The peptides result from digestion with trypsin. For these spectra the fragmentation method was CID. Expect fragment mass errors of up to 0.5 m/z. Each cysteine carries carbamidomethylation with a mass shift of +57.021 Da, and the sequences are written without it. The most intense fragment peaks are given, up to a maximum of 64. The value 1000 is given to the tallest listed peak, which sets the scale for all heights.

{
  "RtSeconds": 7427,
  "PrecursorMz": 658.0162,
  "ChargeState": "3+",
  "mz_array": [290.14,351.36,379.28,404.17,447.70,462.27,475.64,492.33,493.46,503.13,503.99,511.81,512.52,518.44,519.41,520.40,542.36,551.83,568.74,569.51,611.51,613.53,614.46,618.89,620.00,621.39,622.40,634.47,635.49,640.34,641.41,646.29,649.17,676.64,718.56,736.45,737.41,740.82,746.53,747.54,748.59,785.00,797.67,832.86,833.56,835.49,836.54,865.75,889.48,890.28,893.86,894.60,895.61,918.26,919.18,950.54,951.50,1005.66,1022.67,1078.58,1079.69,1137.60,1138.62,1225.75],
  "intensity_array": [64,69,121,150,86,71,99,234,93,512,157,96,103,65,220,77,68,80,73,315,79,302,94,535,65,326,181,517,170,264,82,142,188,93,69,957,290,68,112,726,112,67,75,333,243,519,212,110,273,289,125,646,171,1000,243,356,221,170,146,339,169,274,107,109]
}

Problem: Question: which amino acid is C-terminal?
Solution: K, lysine.

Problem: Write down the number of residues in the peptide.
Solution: Peptide length = 17 residues.

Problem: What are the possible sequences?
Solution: HGIALEDVDQFIDDLK(+8.01)K(+8.01)
Match probability: 99%

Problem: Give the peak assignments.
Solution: [(290.14, "b3-H2O"), (351.36, "a4"), (379.28, "b4"), (492.33, "b5"), (493.46, "b5 isotope"), (511.81, "y8++"), (519.41, "y4"), (520.40, "y4 isotope"), (569.51, "y9++"), (613.53, "b11++"), (618.89, "y10++"), (621.39, "b6"), (634.47, "y5"), (635.49, "y5 isotope"), (676.64, "y11++"), (736.45, "b7"), (737.41, "b7 isotope"), (740.82, "y12++"), (747.54, "y6"), (748.59, "y6 isotope"), (785.00, "b14++"), (797.67, "y13++"), (832.86, "y14++"), (835.49, "b8"), (836.54, "b8 isotope"), (889.48, "y15++"), (894.60, "y7"), (895.61, "y7 isotope"), (918.26, "y16++"), (950.54, "b9"), (951.50, "b9 isotope"), (1005.66, "y8-NH3"), (1022.67, "y8"), (1078.58, "b10"), (1079.69, "b10 isotope"), (1137.60, "y9"), (1138.62, "y9 isotope"), (1225.75, "b11")]